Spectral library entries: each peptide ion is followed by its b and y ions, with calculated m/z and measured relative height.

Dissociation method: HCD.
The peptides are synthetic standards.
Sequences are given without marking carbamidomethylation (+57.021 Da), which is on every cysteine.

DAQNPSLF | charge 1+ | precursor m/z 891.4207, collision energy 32
[463.255,100] y4
[429.173,39] b4
[279.170,32] y2
[315.130,31] b3
[187.071,21] b2
[366.202,8] y3
[726.342,8] b7
[577.298,7] y5
[166.086,6] y1
[526.226,6] b5
[613.258,6] b6

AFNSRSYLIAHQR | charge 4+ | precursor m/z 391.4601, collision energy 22
[448.909,100] y11³⁺
[497.932,53] y12³⁺
[511.274,16] y4
[440.236,9] y3
[410.895,7] y10³⁺
[624.358,6] y5
[219.113,5] b2
[220.622,4] y3²⁺
[256.140,4] y4²⁺
[312.682,4] y5²⁺
[303.178,3] y2
[369.224,2] y6²⁺
[615.839,2] y10²⁺
[672.860,2] y11²⁺

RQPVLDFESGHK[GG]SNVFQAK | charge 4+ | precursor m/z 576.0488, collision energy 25
[481.288,100] b4
[658.839,99] y11²⁺
[709.399,88] b6
[854.408,88] y14²⁺
[723.360,61] y12²⁺
[796.894,54] y13²⁺
[910.950,50] y15²⁺
[285.167,45] b2
[855.421,44] b14²⁺
[594.372,28] b5
[241.148,23] b4²⁺
[493.277,20] y4
[856.468,19] b7
[531.599,18] y13³⁺
[615.323,16] y10²⁺
[569.941,14] y14³⁺
[570.617,12] b14³⁺
[793.420,11] y7
[798.400,10] b13²⁺
[586.812,9] y9²⁺
[297.690,8] b5²⁺
[218.150,7] y2
[355.203,7] b6²⁺
[592.345,7] y5
[147.113,6] y1
[603.639,5] b15³⁺
[1035.558,5] y8
[346.208,4] y3
[428.737,4] b7²⁺
[607.636,4] y15³⁺
[439.562,3] y11³⁺
[565.285,3] b10²⁺

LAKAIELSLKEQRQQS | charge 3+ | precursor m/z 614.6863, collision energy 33
[765.418,100] y13²⁺
[775.369,53] y6
[829.465,53] y14²⁺
[729.899,48] y12²⁺
[903.464,35] y7
[673.357,34] y11²⁺
[646.327,33] y5
[185.128,31] b2
[864.984,27] y15²⁺
[384.261,24] b4
[608.836,21] y10²⁺
[1103.580,19] y9
[452.236,17] y7²⁺
[1016.548,15] y8
[518.268,13] y4
[552.294,12] y9²⁺
[313.223,10] b3
[508.778,9] y8²⁺
[626.387,9] b6
[1216.664,9] y10
[826.503,8] b8
[497.345,6] b5
[1345.707,6] y11
[106.050,5] y1
[739.471,3] b7
[234.108,2] y2
[1529.828,2] y13

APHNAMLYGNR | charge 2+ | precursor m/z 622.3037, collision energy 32
[622.331,100] y5
[538.259,94] y9²⁺
[938.451,70] y8
[824.408,41] y7
[1075.510,24] y9
[586.785,22] y10²⁺
[753.371,21] y6
[306.156,14] b3
[175.119,13] y1
[509.247,13] y4
[491.236,9] b5
[346.183,7] y3
[169.097,6] b2
[420.199,6] b4
[735.361,3] b7
[478.226,1] b9²⁺
[535.248,1] b10²⁺

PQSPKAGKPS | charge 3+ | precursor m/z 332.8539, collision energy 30
[203.103,100] y2
[313.151,47] b3
[226.119,39] b2
[459.256,33] y5
[342.706,17] y7²⁺
[388.219,16] y4
[684.404,10] y7
[386.222,8] y8²⁺
[331.198,6] y3
[410.203,6] b4
[587.351,6] y6
[397.730,5] b8²⁺
[230.132,3] y5²⁺
[294.179,3] y6²⁺
[450.251,3] y9²⁺
[305.171,2] b6²⁺
[269.653,1] b5²⁺